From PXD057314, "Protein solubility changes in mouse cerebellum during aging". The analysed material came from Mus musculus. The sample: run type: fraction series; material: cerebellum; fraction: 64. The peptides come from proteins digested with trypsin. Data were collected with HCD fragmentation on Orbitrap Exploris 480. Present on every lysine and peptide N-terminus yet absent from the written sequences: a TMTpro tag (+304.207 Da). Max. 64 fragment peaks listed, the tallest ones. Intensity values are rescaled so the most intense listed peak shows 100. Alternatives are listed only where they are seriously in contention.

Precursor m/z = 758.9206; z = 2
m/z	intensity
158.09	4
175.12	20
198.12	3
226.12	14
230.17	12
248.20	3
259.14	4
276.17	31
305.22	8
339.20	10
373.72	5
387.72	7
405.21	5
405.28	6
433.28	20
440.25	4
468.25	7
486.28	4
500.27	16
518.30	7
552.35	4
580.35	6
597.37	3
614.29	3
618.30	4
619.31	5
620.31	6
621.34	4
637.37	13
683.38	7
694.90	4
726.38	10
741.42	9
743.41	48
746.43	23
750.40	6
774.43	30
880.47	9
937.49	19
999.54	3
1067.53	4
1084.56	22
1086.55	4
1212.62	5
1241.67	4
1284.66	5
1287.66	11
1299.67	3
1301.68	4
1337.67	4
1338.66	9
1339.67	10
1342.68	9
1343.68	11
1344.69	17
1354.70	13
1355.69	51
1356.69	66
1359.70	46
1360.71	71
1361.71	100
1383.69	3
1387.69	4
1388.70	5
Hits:
- QFGHPQIETR	very strong
Mods: only the fixed ones | Precursor error: +9.7 ppm | Share of listed intensity explained: 39% | Bonds covered: 8 of 9 | Taxon: Mus musculus | Neutral mass: 1515.827 Da
Assignments:
y1	175.12
y2	276.17
y3	405.21
y4	518.30
y6	743.41
y7	880.47
y8	937.49
y9	1084.56
b1	433.28
b2	580.35
b3	637.37
b4	774.43
b6	999.54
b6++	500.27
b8	1241.67
b8++	621.34
y1-NH3	158.09
y2-NH3	259.14
y6-NH3	726.38
y9-NH3	1067.53
a1	405.28
a2	552.35
a4	746.43
precursor-NH3++	750.40
PQI internal	339.20
PQIE internal	468.25
cleaved tag	305.22